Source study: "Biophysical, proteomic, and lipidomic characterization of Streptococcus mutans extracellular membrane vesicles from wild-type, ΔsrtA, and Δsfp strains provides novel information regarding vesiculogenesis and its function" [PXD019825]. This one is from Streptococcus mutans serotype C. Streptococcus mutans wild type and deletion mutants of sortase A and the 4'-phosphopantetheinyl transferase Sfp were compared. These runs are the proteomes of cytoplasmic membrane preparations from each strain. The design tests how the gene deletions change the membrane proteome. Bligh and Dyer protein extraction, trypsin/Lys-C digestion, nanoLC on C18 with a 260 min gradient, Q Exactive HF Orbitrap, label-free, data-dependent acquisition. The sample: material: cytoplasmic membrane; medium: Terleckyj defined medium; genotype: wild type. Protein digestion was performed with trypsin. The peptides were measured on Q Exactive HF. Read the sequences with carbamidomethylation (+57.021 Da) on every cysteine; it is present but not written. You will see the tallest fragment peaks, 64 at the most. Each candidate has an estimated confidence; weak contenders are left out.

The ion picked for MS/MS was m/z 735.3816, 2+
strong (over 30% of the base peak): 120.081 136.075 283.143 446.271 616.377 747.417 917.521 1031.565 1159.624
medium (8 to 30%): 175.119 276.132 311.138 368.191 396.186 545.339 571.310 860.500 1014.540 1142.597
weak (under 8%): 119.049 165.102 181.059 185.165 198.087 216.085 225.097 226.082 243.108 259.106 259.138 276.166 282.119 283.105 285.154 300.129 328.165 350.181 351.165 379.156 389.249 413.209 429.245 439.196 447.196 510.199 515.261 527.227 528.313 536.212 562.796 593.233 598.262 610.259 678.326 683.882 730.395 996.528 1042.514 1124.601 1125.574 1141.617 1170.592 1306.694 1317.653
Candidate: YFQNGIMAVGLTR [99%]
Calculated monoisotopic mass: 1468.7497 Da
Mass error: -0.7 ppm
Intensity explained: 85%
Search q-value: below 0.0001
Order taken from the database: none
Fragment assignments: 120.081: immonium F, 136.075: immonium Y, 175.119: y1, 243.108: internal-QN, 259.138: y2-NH3, 276.132: internal-FQ, 276.166: y2, 283.143: a2, 285.154: internal-NGI, 300.129: internal-QNG, 311.138: b2, 389.249: y3, 429.245: y4-NH3, 439.196: b3, 446.271: y4, 447.196: internal-FQNG, 528.313: y5-NH3, 536.212: b4-NH3, 545.339: y5, 571.310: y11-H2O++, 593.233: b5-NH3, 610.259: b5, 616.377: y6, 730.395: y7-NH3, 747.417: y7, 860.500: y8, 917.521: y9, 1014.540: y10-NH3, 1031.565: y10, 1141.617: y11-H2O, 1142.597: y11-NH3, 1159.624: y11, 1306.694: y12